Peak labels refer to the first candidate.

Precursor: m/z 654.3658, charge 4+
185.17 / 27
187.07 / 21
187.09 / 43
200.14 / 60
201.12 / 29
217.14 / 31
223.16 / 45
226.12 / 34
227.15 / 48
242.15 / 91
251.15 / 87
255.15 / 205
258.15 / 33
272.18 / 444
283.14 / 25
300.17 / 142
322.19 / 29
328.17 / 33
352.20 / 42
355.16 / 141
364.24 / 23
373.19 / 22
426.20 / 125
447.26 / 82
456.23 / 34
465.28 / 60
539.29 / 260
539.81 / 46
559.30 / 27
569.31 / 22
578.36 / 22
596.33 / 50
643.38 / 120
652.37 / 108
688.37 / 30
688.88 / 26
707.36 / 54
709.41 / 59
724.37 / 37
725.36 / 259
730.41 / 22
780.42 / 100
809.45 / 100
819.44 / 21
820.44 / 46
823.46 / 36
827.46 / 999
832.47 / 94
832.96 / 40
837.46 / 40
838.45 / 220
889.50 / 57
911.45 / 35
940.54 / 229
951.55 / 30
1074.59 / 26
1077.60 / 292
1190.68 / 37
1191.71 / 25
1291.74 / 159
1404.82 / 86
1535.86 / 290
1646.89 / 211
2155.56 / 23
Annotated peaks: [(187.07, "GE internal"), (201.12, "VT internal"), (223.16, "IH-CO internal"), (226.12, "PAG internal"), (242.15, "LQ internal"), (251.15, "IH internal"), (258.15, "y(2)-NH3"), (272.18, "a(2)"), (300.17, "b(2)"), (322.19, "y(6)++"), (352.20, "TIH internal"), (355.16, "PAGE internal"), (364.24, "IHL internal"), (373.19, "LQM internal"), (426.20, "PAGEA internal"), (447.26, "y(4)"), (465.28, "ITIH internal"), (539.29, "PAGEAL internal"), (643.38, "y(6)"), (707.36, "b(7)-H2O"), (725.36, "b(7)"), (730.41, "y(7)"), (809.45, "y(8)-H2O"), (820.44, "b(8)-H2O"), (823.46, "y(15)-H2O++"), (827.46, "y(8)"), (832.47, "y(15)++"), (838.45, "b(8)"), (940.54, "y(9)"), (951.55, "b(9)"), (1077.60, "y(10)"), (1190.68, "y(11)"), (1291.74, "y(12)"), (1404.82, "y(13)"), (1535.86, "y(14)"), (1646.89, "y(15)-NH3")]
Rank 1: WLPAGEALLQMITIHLPSPVTAQK (confident, 99%)
Monoisotopic mass: 2613.4353 Da; Mass error: -0.4 ppm; Intensity explained: 79%; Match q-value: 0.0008; Species: Danio rerio; Observed mass: 2613.434 Da

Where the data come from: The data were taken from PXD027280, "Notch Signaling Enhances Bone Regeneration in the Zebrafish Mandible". In terms of species, the sample is from Danio rerio. The sample: material: regenerating mandible tissue. The protease used was trypsin. Spectra from Q Exactive HF. Peaks come from MaxQuant's processed lists, in which most multiply charged fragments are given as 1+.